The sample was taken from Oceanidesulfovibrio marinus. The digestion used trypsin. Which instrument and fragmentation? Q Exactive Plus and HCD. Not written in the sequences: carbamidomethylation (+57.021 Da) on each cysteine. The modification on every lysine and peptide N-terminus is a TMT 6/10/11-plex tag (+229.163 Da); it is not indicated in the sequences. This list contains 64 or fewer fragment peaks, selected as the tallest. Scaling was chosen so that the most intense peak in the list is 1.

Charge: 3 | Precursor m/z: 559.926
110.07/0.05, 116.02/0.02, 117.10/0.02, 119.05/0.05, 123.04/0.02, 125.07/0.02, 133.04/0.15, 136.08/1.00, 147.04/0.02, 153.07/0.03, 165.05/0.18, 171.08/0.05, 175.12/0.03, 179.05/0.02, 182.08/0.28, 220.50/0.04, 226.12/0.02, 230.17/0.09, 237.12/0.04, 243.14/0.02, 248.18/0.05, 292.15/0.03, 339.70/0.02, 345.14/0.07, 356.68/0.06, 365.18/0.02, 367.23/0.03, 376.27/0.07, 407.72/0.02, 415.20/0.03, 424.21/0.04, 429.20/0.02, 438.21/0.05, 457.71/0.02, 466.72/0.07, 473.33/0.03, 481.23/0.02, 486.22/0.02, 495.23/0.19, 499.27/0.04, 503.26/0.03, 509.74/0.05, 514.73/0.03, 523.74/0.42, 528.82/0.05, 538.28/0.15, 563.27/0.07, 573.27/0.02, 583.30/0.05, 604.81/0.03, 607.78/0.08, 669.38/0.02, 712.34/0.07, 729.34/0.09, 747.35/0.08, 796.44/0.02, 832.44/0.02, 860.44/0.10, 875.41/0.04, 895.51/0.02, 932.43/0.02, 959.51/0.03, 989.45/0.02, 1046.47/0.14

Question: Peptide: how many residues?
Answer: Residue count: 13.

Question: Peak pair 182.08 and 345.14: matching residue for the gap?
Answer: gap=163.06; residue=tyrosine (Y); residue mass=163.06

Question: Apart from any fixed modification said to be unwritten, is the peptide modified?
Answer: None.

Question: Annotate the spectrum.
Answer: 182.08 y(1)+ +Y; 345.14 y(2)+ +Y; 367.23 b(1)+ +H; 583.30 b(3)+ +TD; 292.15 b(3)++; 712.34 b(4)+ +E; 356.68 b(4)++; 875.41 b(5)+ +Y; 438.21 b(5)++; 932.43 b(6)+ +G; 466.72 b(6)++; 989.45 b(7)+ +G; 495.23 b(7)++; 1046.47 b(8)+ +G; 523.74 b(8)++; 573.27 b(9)++ +V; 429.20 b(5)-H2O++; 457.71 b(6)-H2O++; 486.22 b(7)-H2O++; 514.73 b(8)-H2O++; 607.78 b(10)-H2O++; 110.07 immonium H; 136.08 immonium Y; 230.17 tag ion

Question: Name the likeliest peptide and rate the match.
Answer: HTDEYGGGVSTYY
P(correct): 0.99

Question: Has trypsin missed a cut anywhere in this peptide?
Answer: There are none.

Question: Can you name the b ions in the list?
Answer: b1, b3, b4, b5, b6, b7, b8 and b9.

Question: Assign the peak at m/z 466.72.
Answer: The peak at m/z 466.72 comes from b(6)++, that is, the first 6 residues (HTDEYG), charge 2+.

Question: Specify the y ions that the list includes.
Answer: y1 and y2.